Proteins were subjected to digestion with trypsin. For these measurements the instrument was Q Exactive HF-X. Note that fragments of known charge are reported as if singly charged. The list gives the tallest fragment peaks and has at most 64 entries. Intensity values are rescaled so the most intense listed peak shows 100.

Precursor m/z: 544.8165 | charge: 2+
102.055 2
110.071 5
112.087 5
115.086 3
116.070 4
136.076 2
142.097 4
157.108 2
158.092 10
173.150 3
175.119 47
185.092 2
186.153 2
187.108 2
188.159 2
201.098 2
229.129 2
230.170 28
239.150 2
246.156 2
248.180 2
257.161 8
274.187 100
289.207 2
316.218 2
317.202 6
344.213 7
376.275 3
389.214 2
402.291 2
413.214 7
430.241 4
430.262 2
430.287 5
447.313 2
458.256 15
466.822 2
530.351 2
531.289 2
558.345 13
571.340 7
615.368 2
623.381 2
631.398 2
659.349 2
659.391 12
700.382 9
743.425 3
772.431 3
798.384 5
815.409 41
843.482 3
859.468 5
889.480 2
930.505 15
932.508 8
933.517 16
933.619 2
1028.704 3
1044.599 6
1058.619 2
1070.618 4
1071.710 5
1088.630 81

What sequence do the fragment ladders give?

The precursor ion at m/z 544.8165 carries charge 2+, so its neutral mass is 1087.618 Da.

For the y series, read from the C-terminus and start from water plus a proton (19.018):
y1 175.119: +156.101 = R
y2 246.156: +71.037 = A
y4 430.241: +184.085 = a gap that could be P + S
y5 531.289: +101.048 = T
y6 659.349: +128.060 = Q
y7 772.431: +113.082 = L/I
Intact peptide (MH+) less the final y ion: 316.19 = S with the terminal +229.16

Here is the b series, read from the N-terminus and starting from a proton (1.007):
b1 317.202: +316.195 = S with the terminal +229.16
b2 430.287: +113.085 = L/I
b3 558.345: +128.058 = Q
b4 659.391: +101.046 = T
b6 843.482: +184.091 = a gap that could be P + S
From the last b ion to the whole peptide (MH+ - H2O): 227.13 = a gap that could be A + R, or L/I + N, or Q + V

Together the steps give (+229.16)-SLQT<gap 184.091>AR, with each open stretch written as its mass. Each L may be isoleucine.

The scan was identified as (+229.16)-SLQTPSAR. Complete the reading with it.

Gap 184.091 -> PS (184.085)
Total: 1087.619 Da calculated, 1087.618 Da from the precursor.

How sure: very strong
Peak labels:
* 175.119 = y1
* 246.156 = y2
* 430.241 = y4
* 531.289 = y5
* 659.349 = y6
* 772.431 = y7
* 317.202 = b1
* 430.287 = b2
* 558.345 = b3
* 659.391 = b4
* 843.482 = b6
* 157.108 = y1-18
* 158.092 = y1-17
* 229.129 = y2-17
* 413.214 = y4-17
* 289.207 = a1
* 402.291 = a2
* 530.351 = a3
* 631.398 = a4
* 1088.630 = precursor
* 112.087 = immonium R-17
* 230.170 = intact tag